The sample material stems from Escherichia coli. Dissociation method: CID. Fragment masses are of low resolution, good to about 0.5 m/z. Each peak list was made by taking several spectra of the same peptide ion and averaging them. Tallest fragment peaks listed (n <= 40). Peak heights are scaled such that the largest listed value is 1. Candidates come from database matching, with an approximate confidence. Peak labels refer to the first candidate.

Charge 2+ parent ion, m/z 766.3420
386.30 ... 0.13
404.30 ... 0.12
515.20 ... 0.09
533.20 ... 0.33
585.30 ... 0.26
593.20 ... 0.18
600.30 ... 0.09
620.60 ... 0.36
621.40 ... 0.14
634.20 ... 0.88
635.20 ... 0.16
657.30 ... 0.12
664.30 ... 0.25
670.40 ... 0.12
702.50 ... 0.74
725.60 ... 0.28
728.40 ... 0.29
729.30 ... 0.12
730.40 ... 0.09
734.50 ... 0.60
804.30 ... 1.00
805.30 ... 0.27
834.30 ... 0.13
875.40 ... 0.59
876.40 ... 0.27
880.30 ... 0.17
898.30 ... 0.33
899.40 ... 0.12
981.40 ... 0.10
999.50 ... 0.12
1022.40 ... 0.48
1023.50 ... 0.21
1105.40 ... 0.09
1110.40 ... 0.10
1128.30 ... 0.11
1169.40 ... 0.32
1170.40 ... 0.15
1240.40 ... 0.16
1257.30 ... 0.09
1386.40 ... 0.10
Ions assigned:
mz,ion
404.30,y3 +EQK
533.20,y4 +E
634.20,y5 +T
804.30,y7 +GL
875.40,y8 +A
1022.40,y9 +M[Oxidation]
1169.40,y10 +M[Oxidation]
585.30,y10++
1240.40,y11 +A
620.60,y11++
702.50,y12++ +Y
657.30,b6
898.30,b9 +AGL
999.50,b10 +T
1128.30,b11 +E
1257.30,b12 +E
515.20,y4-H2O
880.30,b9-H2O
981.40,b10-H2O
1110.40,b11-H2O
635.20,y5 isotope
805.30,y7 isotope
876.40,y8 isotope
899.40,b9 isotope
1023.50,y9 isotope
1170.40,y10 isotope
Candidates, best first:
1. GAYAM[Oxidation]M[Oxidation]AGLTEEQK: very high
Theoretical neutral mass: 1530.6694 Da | Intensity explained: 74% | Residues whose order the peaks leave open: G1-A2, G8-L9, Q13-K14